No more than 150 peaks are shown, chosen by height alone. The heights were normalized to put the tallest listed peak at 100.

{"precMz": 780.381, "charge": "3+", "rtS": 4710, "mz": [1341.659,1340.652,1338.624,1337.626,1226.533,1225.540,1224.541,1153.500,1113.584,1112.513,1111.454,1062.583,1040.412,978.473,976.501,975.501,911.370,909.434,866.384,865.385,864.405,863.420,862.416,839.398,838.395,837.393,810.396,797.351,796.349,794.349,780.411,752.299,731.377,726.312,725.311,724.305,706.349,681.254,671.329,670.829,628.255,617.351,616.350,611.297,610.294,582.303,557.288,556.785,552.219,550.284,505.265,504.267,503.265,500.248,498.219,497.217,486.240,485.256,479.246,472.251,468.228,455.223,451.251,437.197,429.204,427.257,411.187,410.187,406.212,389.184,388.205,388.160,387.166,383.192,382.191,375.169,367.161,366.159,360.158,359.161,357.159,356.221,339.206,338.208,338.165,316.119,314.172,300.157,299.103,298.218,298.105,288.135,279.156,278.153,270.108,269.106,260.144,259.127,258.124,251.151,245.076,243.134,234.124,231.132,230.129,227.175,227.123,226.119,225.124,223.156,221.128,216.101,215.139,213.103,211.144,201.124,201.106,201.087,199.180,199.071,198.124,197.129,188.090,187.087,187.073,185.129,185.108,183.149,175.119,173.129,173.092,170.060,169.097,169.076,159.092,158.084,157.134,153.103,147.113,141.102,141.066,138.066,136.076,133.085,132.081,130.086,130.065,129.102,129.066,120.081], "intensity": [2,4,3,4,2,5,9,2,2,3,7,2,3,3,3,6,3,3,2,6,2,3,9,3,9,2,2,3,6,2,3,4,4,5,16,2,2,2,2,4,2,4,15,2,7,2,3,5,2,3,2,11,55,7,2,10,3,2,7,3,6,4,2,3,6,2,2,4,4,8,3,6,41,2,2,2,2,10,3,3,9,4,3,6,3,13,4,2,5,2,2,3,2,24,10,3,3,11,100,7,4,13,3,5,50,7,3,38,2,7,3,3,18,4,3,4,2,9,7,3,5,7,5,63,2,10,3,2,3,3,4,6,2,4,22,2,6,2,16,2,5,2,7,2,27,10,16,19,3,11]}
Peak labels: 129.10 (y1-H2O) | 130.09 (y1-NH3) | 141.10 (internal AP-CO) | 147.11 (y1) | 157.13 (internal LA-CO) | 159.09 (immonium W) | 169.10 (internal AP) | 173.09 (internal AE-CO) | 183.15 (internal IP-CO) | 185.13 (internal LA) | 187.07 (internal DA) | 198.12 (internal PQ-CO) | 199.18 (internal IL-CO) | 201.09 (internal AE) | 211.14 (internal IP) | 215.14 (internal EI-CO) | 223.16 (internal HI-CO) | 225.12 (internal EI-H2O) | 226.12 (internal PQ) | 227.12 (internal PQ isotope) | 227.18 (internal IL) | 230.13 (a2) | 231.13 (a2 isotope) | 243.13 (internal EI) | 245.08 (internal ED) | 251.15 (internal HI) | 258.12 (b2) | 259.13 (b2 isotope) | 260.14 (y2-H2O) | 269.11 (internal MH) | 278.15 (y2) | 279.16 (y2 isotope) | 314.17 (internal LAE) | 338.21 (internal EIL-H2O) | 339.21 (internal IPQ) | 356.22 (internal EIL) | 357.16 (internal PQM) | 360.16 (internal IMD) | 366.16 (internal PMH) | 367.16 (internal PMH isotope) | 382.19 (internal MHI) | 387.17 (b3) | 389.18 (y3-NH3) | 406.21 (y3) | 427.26 (internal EILA) | 437.20 (internal APMH) | 479.25 (y8-H2O²⁺) | 485.26 (y4-H2O) | 486.24 (y4-NH3) | 497.22 (internal HIMD) | 498.22 (internal HIMD isotope) | 500.25 (b4) | 503.27 (y4) | 504.27 (y4 isotope) | 556.79 (y9²⁺) | 557.29 (y9²⁺ isotope) | 616.35 (y5) | 617.35 (y5 isotope) | 670.83 (y11²⁺) | 671.33 (y11²⁺ isotope) | 706.35 (y12²⁺) | 725.31 (internal PMHIMD) | 726.31 (internal PMHIMD isotope) | 731.38 (y6) | 862.42 (y7) | 863.42 (y7 isotope) | 975.50 (y8) | 976.50 (y8 isotope) | 1340.65 (y11) | 1341.66 (y11 isotope)
Likeliest peptide: AWEILAEDAPMHIMDIPQMK
Certainty: confident, 99%
Other possibilities: none
Modified residues: none; Matched intensity: 64%; Bonds covered: 14 of 19; Source protein: (R)-2-hydroxyglutaryl-CoA dehydratase, beta subunit, putative (TDE_0389, Q73QQ4); Precursor neutral mass: 2338.121 Da; Stretches of unproven order: A1-W2, L5-D8, P10-M11

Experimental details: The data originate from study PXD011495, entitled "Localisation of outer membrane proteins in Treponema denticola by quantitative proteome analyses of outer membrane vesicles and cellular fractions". The analysed material came from Treponema denticola ATCC 35405. Enzymatic digestion was performed using trypsin. Data were collected with HCD fragmentation on Q Exactive.